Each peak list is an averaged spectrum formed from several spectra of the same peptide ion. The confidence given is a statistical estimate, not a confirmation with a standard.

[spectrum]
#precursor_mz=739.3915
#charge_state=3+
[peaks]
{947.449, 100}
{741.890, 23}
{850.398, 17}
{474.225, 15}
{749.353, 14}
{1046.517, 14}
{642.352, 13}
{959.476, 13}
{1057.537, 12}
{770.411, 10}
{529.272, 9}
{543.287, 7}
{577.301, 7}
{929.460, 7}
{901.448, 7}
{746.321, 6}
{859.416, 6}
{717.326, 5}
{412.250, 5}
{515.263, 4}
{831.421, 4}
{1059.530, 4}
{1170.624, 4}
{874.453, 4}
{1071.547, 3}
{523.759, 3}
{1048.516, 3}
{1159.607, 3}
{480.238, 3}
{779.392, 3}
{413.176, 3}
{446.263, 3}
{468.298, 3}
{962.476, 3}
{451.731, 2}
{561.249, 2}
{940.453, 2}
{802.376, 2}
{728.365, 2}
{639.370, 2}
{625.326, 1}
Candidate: VLQAMVQMGVLVPTGDMTAVR (0.99)
Calculated monoisotopic mass: 2215.1527 Da | Intensity explained: 68% | Backbone bonds with an ion: 12 of 20
Fragment ions: 446.263: y4 | 577.301: y5 +M | 749.353: y7 +GD | 850.398: y8 +T | 947.449: y9 +P | 474.225: y9++ | 1046.517: y10 +V | 523.759: y10++ | 1159.607: y11 +L | 412.250: b4 | 543.287: b5 +M | 642.352: b6 +V | 770.411: b7 +Q | 901.448: b8 +M | 1057.537: b10 +GV | 1170.624: b11 +L | 779.392: y15-NH3++ | 625.326: b6-NH3 | 940.453: b9-H2O

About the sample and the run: Material from Zea mays was analysed. Fragmentation | CID.